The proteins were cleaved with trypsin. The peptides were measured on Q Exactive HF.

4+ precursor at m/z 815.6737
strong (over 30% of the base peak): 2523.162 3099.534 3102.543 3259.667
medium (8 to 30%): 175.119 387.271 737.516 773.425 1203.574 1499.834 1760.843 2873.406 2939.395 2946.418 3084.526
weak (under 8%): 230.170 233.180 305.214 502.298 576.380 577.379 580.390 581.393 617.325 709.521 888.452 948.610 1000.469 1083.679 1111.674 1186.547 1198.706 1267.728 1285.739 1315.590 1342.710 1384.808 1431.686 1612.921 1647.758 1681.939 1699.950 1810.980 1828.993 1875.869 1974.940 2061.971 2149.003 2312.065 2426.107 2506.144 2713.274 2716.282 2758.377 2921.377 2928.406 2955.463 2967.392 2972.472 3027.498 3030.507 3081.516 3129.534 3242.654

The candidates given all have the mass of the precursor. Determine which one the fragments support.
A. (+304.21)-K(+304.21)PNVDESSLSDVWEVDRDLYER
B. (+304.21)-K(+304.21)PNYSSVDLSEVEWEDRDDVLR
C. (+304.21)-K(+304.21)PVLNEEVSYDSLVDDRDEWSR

Option B.

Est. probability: 0.99
Peak annotations:
175.119,y1
387.271,y3
502.298,y4
617.325,y5
773.425,y6
888.452,y7
1203.574,y9
1431.686,y11
1647.758,y13
1760.843,y14
1875.869,y15
1974.940,y16
2061.971,y17
2149.003,y18
2312.065,y19
2426.107,y20
2523.162,y21
737.516,b1
948.610,b3
1111.674,b4
1198.706,b5
1285.739,b6
1384.808,b7
1499.834,b8
1612.921,b9
1699.950,b10
1828.993,b11
2758.377,b18
2873.406,b19
2972.472,b20
1000.469,y8-NH3
1186.547,y9-NH3
1315.590,y10-NH3
2506.144,y21-NH3
1267.728,b6-H2O
1681.939,b10-H2O
1810.980,b11-H2O
2955.463,b20-NH3
709.521,a1
1083.679,a4
3259.667,prec
305.214,whole tag